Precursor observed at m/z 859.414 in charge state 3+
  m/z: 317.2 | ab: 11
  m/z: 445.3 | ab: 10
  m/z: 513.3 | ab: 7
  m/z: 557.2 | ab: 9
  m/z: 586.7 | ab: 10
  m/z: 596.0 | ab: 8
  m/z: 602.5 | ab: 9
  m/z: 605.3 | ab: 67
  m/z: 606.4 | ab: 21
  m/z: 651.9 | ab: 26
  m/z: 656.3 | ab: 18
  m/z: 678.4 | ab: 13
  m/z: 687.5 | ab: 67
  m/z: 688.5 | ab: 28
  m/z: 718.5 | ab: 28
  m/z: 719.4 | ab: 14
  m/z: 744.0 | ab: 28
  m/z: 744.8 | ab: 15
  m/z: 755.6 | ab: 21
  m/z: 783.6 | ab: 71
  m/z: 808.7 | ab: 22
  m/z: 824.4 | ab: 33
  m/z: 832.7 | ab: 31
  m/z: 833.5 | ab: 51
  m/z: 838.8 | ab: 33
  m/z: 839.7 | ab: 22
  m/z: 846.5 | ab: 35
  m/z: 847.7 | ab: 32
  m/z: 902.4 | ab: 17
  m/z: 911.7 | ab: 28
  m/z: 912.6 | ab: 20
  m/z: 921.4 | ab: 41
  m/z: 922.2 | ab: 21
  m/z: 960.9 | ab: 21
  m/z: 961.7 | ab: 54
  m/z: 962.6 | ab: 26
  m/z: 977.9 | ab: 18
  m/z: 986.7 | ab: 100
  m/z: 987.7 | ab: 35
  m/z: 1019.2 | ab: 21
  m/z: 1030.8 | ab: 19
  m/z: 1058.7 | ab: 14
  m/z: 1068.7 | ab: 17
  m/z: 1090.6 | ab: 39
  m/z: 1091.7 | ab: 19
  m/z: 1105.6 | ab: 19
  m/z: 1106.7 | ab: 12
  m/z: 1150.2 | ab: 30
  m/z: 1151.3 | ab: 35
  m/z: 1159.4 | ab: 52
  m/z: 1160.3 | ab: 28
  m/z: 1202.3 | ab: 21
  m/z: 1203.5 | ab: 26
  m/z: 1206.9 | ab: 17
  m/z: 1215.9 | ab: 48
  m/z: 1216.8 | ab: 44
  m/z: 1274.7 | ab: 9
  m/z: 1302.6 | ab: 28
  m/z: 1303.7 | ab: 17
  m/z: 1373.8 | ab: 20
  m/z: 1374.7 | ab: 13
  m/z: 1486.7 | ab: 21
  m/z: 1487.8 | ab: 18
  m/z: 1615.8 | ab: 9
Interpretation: (cam)-WNTDNTLGTEIAIEDQIC(cam)QGLK, weak, 60%; alternatively WNTD(cam)NTLGTEIAIEDQIC(cam)QGLK, very weak, 5%
These differ only in where the modification sits.
Fragment ions for the first candidate: 317.2: y3+, 445.3: y4+, 557.2: b4-NH3+, 602.5: y10++, 605.3: y5+, 606.4: y5+ M+1, 651.9: b11++, 678.4: b12-H2O++, 687.5: b12++, 718.5: y6+, 719.4: y6+ M+1, 744.0: b13++, 808.7: b14++, 846.5: y7+, 902.4: b7+, 961.7: y8+, 962.6: y8+ M+1, 986.7: b17++, 1090.6: y9+, 1091.7: y9+ M+1, 1150.2: b20-H2O++, 1159.4: b20++, 1203.5: y10+, 1215.9: b21++, 1274.7: y11+, 1302.6: b11+, 1303.7: b11+ M+1, 1373.8: b12+, 1374.7: b12+ M+1, 1486.7: b13+, 1487.8: b13+ M+1, 1615.8: b14+

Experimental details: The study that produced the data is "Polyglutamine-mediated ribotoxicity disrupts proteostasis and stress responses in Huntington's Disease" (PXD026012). Organisms in this study: Homo sapiens and Mus musculus. Recorded for this sample: method: CID, ion trap MS/MS peak list (MaxQuant). Protein digestion was performed with trypsin. Fragment masses are of low resolution, good to about 0.5 m/z.